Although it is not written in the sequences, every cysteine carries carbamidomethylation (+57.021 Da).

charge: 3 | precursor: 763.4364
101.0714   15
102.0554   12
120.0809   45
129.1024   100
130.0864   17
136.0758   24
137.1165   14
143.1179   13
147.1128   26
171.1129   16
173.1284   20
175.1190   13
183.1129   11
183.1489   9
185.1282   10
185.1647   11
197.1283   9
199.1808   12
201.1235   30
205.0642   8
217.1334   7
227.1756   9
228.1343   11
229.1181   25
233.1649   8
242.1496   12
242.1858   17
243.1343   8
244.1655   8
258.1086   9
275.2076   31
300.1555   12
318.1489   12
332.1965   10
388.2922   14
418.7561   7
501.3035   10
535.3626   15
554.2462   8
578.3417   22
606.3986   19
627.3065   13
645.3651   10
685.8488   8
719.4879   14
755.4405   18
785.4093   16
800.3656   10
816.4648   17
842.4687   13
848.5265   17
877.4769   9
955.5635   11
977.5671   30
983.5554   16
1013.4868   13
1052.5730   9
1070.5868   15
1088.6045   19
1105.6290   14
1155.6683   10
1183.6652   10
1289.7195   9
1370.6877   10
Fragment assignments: y1+ +K = 147.1128; y2+ +K = 275.2076; y3+ +L = 388.2922; y4+ +F = 535.3626; y5+ +A = 606.3986; y6+ +I = 719.4879; y7+ +E = 848.5265; y8+ +E = 977.5671; y9+ +Q = 1105.6290; b2+ +LD = 229.1181; b6+ = 755.4405; b8+ +VE = 983.5554; b9+ +S = 1070.5868; b10+ +L = 1183.6652; b13++ +QEE = 785.4093; b15++ +IA = 877.4769; y1-H2O+ = 129.1024; y1-NH3+ = 130.0864; y9-NH3+ = 1088.6045; b7-H2O++ = 418.7561; b9-H2O+ = 1052.5730; a2+ = 201.1235; a8+ = 955.5635; a10+ = 1155.6683; IA internal = 185.1282; LQ internal = 242.1496; LK internal = 242.1858; LE internal = 243.1343; QE internal = 258.1086; IAF internal = 332.1965; imm(Q) = 101.0714; imm(E) = 102.0554; imm(F) = 120.0809
Rank 1: LDLERKVESLQEEIAFLKK
ID confidence: 0.99
Elemental formula: C103H174N26O32; Matched intensity: 63%; Backbone bonds with an ion: 13 of 18; Source protein: Vimentin (VIM, P08670); Species: Homo sapiens; Neutral mass: 2287.287 Da

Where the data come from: Biological source: Homo sapiens. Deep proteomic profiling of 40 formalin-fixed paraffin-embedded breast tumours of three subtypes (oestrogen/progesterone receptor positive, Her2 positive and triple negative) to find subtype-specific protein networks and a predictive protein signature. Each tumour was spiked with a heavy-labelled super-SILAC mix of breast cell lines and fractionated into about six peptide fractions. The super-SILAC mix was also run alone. Sample details: material: breast tumour tissue (FFPE) spiked with super-SILAC mix. Proteolytic enzyme: trypsin. Frag. method: HCD.